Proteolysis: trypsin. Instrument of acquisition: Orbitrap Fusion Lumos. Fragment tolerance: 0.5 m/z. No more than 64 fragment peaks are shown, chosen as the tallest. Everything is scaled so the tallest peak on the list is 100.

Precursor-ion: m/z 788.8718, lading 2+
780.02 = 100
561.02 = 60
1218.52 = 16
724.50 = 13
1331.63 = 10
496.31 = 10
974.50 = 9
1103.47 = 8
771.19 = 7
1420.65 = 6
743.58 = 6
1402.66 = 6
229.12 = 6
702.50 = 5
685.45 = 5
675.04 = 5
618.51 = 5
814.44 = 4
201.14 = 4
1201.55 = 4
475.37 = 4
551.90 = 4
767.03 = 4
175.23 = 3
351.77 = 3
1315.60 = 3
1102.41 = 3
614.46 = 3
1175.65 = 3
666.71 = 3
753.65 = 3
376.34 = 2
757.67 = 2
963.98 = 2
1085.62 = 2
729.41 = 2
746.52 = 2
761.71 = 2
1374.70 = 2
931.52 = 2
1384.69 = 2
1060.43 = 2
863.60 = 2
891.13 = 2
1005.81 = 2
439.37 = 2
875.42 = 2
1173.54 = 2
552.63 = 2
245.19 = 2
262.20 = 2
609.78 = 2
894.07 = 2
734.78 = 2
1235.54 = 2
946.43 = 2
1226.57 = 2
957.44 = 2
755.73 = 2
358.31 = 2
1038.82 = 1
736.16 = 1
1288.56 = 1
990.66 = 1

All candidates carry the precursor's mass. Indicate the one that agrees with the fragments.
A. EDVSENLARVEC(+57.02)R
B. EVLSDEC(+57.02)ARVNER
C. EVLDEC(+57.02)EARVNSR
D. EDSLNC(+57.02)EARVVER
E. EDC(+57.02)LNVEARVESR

Best fit: C

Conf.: high
Fragment matches:
- y1, 175.23
- a2, 201.14
- b2, 229.12
- y2, 262.20
- y6++, 351.77
- y3, 376.34
- y4, 475.37
- y8++, 496.31
- y9++, 561.02
- y5-NH3, 614.46
- y10++, 618.51
- y11++, 675.04
- y6-NH3, 685.45
- y6, 702.50
- y12++, 724.50
- b6, 746.52
- parent-H2O++, 780.02
- y7-NH3, 814.44
- b7, 875.42
- b8, 946.43
- y8-NH3, 974.50
- b9-NH3, 1085.62
- b9, 1102.41
- y9-NH3, 1103.47
- b10, 1201.55
- y10-NH3, 1218.52
- b11, 1315.60
- y11-NH3, 1331.63
- a12, 1374.70
- b12-H2O, 1384.69
- b12, 1402.66